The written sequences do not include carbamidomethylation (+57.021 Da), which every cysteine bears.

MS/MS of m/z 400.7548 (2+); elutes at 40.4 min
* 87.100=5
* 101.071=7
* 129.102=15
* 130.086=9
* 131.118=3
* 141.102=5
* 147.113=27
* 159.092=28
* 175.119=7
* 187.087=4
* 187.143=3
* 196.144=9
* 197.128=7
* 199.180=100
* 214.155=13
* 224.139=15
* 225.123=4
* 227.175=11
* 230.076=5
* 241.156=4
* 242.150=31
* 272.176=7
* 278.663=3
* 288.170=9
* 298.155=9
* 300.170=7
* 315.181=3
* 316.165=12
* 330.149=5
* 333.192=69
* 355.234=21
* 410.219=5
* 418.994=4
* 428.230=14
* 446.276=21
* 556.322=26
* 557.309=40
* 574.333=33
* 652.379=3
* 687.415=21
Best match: ILQIGTR
Conf.: near certain, 99%
Next best: nothing close
Mods: none | Calculated monoisotopic mass: 799.4916 Da | Error: +4.3 ppm | Share of listed intensity explained: 67% | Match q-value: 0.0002 | Source protein: SWR1-complex protein 3 (SWC3, P31376) | Organism: Saccharomyces cerevisiae | Residues the ladder does not order: G5-T6
Peak assignments: 199.180 (a2); 333.192 (y3); 557.309 (y5-NH3); 574.333 (y5); 242.150 (internal-LQ); 556.322 (y5-H2O); 687.415 (y6); 446.276 (y4); 355.234 (b3); 214.155 (internal-LQ-CO); 316.165 (y3-NH3); 227.175 (b2); 101.071 (immonium Q); 175.119 (y1); 315.181 (y3-H2O); 278.663 (y5-H2O^2+)

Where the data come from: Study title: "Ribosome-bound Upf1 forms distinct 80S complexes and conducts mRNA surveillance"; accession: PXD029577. organism=Saccharomyces cerevisiae. Sample conditions: method: Orbitrap Fusion Lumos, C-terminal FLAG tag dataset. The proteins were cleaved with trypsin.